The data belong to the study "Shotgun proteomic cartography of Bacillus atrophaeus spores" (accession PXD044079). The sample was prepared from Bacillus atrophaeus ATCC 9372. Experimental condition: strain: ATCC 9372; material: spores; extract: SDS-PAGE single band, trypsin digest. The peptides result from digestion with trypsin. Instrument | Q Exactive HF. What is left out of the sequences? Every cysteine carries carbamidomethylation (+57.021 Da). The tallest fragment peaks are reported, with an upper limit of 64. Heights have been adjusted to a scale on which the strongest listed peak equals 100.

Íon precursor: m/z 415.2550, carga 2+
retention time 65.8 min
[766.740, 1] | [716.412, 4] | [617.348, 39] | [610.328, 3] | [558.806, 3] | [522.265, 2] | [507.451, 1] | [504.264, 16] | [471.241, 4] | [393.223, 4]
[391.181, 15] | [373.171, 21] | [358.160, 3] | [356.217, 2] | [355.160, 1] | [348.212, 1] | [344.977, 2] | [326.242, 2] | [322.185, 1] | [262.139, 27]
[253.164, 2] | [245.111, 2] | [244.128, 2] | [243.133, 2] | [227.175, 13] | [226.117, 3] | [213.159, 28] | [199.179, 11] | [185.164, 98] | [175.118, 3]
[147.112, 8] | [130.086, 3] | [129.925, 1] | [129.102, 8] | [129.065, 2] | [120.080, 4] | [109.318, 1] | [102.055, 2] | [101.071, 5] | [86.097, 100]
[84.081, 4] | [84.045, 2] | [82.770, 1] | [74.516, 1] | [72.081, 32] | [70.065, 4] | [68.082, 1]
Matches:
1) LVLLEDK [99%]
Modified residues: none | Molecular formula: C38H68N8O12 | Share of listed intensity explained: 90% | Bond coverage: 6 of 6 | Source protein: Oligoendopeptidase F (BATR1942_14395, A0ABN3ZHZ2) | Position in protein: 436-442 | Observed mass: 828.495 Da | Order taken from the database: none
Ion assignments: V immonium 72.081; E-H2O immonium 84.045; K-NH3 immonium 84.081; L/I immonium 86.097; E immonium 102.055; y1-H2O 129.102; y1-NH3 130.086; y1 147.112; a2 185.164; internal LL-CO 199.179; b2 213.159; internal LL 227.175; internal LE 243.133; y2-H2O 244.128; y2-NH3 245.111; y2 262.139; b3 326.242; internal LLE 356.217; internal LED 358.160; y3-H2O 373.171; y3 391.181; internal LLED 471.241; y4 504.264; y5 617.348; y6 716.412